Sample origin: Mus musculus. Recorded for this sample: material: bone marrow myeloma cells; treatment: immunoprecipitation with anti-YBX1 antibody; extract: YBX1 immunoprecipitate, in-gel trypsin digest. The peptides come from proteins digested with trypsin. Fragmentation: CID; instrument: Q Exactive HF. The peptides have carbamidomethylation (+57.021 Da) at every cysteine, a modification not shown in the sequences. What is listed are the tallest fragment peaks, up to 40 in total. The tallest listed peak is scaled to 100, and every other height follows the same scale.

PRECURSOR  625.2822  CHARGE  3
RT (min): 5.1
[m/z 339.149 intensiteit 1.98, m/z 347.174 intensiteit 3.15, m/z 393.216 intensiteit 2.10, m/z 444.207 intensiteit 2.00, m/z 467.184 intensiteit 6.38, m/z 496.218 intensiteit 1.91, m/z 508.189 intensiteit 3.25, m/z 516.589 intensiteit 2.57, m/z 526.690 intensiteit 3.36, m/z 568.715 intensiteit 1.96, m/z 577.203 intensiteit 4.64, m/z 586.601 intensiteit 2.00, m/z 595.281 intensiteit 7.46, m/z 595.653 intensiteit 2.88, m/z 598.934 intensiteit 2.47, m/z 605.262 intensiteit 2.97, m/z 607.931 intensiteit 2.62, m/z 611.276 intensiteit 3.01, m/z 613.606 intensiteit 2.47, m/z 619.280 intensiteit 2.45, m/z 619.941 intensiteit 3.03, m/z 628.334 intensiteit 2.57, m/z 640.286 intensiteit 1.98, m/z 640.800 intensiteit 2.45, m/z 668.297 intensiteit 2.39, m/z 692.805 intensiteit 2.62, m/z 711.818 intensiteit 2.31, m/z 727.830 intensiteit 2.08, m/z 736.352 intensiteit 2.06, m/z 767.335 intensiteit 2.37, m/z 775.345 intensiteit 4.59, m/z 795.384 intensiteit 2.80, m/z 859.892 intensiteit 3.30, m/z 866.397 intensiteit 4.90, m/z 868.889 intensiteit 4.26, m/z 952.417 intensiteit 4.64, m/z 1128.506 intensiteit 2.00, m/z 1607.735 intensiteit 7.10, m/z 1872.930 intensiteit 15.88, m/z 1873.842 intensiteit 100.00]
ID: HEAEKPETSENTETSGK - 90%
Molecular formula: C75H120N22O34; Error: -4.8 ppm; Intensity explained: 60%; From protein: LIM domain and actin-binding protein 1 (Lima1, Q9ERG0); Protein positions: 170-186; Species: Mus musculus; Precursor neutral mass: 1872.825 Da; Order not shown by the fragments: A3-E4, P6-T8, S9-E10, N11-K17
Fragment matches: 736.352 = y7, 952.417 = y9, 640.286 = y12 2+, 1607.735 = y15, 868.889 = y16 2+, 467.184 = b4, 595.281 = b5, 859.892 = y16-H2O 2+, 668.297 = b12-H2O 2+, 619.280 = parent-H2O 3+, 1873.842 = parent